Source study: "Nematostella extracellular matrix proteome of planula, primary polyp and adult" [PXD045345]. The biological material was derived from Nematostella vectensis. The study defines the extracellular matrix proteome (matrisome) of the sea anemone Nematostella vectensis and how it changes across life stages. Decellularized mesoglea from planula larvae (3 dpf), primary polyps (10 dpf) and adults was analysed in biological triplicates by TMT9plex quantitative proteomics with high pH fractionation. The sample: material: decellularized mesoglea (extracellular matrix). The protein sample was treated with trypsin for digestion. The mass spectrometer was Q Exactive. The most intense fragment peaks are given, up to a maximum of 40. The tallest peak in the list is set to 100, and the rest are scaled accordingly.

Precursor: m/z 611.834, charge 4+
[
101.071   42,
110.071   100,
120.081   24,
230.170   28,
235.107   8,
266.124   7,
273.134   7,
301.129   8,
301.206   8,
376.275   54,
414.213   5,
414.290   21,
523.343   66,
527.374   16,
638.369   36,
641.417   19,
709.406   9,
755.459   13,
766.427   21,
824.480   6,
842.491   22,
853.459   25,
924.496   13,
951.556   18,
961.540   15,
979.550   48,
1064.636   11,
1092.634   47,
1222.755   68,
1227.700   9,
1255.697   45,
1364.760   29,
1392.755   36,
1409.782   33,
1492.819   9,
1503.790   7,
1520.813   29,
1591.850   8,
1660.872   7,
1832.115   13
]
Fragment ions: 110.071 immonium H, 523.343 y2, 376.275 y1, 979.550 b7, 1092.634 b8, 1255.697 b9, 101.071 immonium Q, 1392.755 b10, 638.369 y3, 1520.813 b11, 1364.760 a10, 230.170 intact tag, 853.459 y6, 120.081 immonium F, 842.491 b6, 414.290 b2, 766.427 y5, 641.417 b4, 951.556 a7, 527.374 b3, 961.540 b7-H2O, 924.496 y7, 755.459 b5, 1064.636 a8, 709.406 y4, 1492.819 a11, 1227.700 a9, 301.206 b1, 1591.850 b12, 301.129 internal YH, 1660.872 b13-H2O, 273.134 internal YH-CO, 266.124 internal HQ, 1503.790 b11-NH3, 824.480 b6-H2O, 414.213 internal HLY
Proposed peptide: [+229.1629]-ALLNNSHLYHQASGADFK[+229.1629] (99%)
Modifications: a TMT 6/10/11-plex tag on the N-terminus and a TMT 6/10/11-plex tag on K18 | Molecular formula: C104[13C]8H172N28[15N]2O31 | Matched intensity: 88% | Bonds covered: 17 of 17 | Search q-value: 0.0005 | Protein match: Dihydrolipoyl dehydrogenase (NEMVEDRAFT_v1g177276, A7RFT6) | Residues: 92-109 | Protein's organism: Nematostella vectensis | Order not fixed by the main ion series: none